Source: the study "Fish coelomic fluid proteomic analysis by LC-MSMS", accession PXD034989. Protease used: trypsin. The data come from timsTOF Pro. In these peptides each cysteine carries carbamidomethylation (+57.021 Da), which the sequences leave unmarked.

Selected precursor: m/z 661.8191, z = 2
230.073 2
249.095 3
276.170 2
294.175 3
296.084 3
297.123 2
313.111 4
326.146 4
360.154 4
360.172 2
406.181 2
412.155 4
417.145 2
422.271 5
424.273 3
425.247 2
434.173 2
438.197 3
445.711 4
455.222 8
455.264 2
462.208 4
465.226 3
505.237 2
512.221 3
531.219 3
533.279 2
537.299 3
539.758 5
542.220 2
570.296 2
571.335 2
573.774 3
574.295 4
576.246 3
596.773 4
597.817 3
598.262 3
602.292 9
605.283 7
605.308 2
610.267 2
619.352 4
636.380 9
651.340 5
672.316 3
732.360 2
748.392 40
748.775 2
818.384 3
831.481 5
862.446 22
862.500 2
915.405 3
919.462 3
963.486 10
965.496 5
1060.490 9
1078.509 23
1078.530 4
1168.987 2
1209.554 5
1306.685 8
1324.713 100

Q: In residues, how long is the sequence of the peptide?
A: Peptide length = 11 residues.

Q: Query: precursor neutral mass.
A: Applying (m/z − 1.00728) × 2 yields 1321.624 Da.

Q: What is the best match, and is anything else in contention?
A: LMDTNPNDKFK (near certain)

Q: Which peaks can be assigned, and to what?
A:
  276.170 y2-H2O
  294.175 y2
  326.146 internal-NPN
  360.154 b3
  422.271 y3
  455.222 internal-PNDK
  505.237 internal-NDKF
  537.299 y4
  539.758 y9^2
  596.773 y10-NH3^2
  602.292 internal-PNDKF
  605.283 y10^2
  651.340 y5
  748.392 y6
  862.446 y7
  963.486 y8
  1060.490 y9-H2O
  1078.509 y9
  1209.554 y10

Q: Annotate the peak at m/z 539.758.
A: What appears at m/z 539.758 is y9^2, namely the last 9 residues (DTNPNDKFK), charge 2+.

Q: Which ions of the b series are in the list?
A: b3.

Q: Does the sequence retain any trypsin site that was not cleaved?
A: 1, located after K9.